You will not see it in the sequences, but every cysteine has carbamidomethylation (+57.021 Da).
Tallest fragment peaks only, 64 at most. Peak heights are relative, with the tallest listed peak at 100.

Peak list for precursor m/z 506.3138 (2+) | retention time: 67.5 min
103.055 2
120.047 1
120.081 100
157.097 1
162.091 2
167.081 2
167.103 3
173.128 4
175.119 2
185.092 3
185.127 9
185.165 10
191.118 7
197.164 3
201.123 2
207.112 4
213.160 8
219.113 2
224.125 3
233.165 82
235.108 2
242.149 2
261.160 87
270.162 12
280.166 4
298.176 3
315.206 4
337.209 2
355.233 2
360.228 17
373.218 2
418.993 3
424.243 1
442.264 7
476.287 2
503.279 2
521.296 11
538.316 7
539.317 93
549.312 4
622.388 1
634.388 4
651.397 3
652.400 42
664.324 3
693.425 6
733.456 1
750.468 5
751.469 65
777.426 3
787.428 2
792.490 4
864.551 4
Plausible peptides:
  FLVLPSLGR[Label:13C(6)15N(4)] (99%)
Matched intensity: 85%; Bond coverage: 8 of 8; Observed mass: 1010.613 Da; Residues whose order the peaks leave open: none
Peak identities: y1 +R[Label:13C(6)15N(4)] = 185.127; y2 +G = 242.149; y3 +L = 355.233; y4 +S = 442.264; y5 +P = 539.317; y5^2 = 270.162; y6 +L = 652.400; y7 +V = 751.469; y8 +L = 864.551; b2 +FL = 261.160; b3 +V = 360.228; y6-H2O = 634.388; y7-H2O = 733.456; a2 = 233.165; int PS-CO = 157.097; int PS-H2O = 167.081; int SL-CO = 173.128; int PS = 185.092; int LV-CO = 185.165; int SL = 201.123; int LV = 213.160; int LPS-H2O = 280.166; int LPS = 298.176; imm(F) = 120.081

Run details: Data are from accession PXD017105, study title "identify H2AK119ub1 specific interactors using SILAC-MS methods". Organism: Homo sapiens. Recorded for this sample: strain: HEK293T; material: nuclear extract pull-down; extract: mononucleosome pull-down, in-gel digest; bait: H2AK119ub1 mononucleosome and unmodified H2A mononucleosome mixed. Protease: trypsin. Instrument: Q Exactive (fragmentation by HCD).